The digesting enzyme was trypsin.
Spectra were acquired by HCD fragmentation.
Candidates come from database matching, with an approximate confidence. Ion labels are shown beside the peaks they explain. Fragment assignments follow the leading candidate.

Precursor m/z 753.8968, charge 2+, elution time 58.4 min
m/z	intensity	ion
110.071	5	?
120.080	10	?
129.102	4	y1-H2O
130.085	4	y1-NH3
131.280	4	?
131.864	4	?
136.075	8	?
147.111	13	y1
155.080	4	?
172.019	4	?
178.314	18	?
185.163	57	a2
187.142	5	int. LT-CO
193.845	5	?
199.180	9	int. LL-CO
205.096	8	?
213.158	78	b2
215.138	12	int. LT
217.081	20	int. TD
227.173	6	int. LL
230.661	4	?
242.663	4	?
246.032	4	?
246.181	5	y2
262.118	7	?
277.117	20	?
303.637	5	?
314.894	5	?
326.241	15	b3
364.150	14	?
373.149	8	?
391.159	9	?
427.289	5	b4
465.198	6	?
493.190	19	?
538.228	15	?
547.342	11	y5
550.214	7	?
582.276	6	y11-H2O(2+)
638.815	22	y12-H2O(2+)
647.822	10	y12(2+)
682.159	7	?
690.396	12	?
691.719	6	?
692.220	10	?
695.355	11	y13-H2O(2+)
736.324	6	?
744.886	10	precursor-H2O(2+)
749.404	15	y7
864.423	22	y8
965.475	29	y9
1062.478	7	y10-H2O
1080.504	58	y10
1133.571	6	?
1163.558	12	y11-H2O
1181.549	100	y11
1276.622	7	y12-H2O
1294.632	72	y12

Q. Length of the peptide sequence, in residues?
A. Residues: 14.

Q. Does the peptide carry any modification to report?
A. No, none.

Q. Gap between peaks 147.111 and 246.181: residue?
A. The interval measures 99.070 and matches valine (V), residue mass 99.068.

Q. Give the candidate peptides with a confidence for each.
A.
* VLLTDTDSDSTLVK - almost certain, 99%

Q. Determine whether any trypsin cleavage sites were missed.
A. None.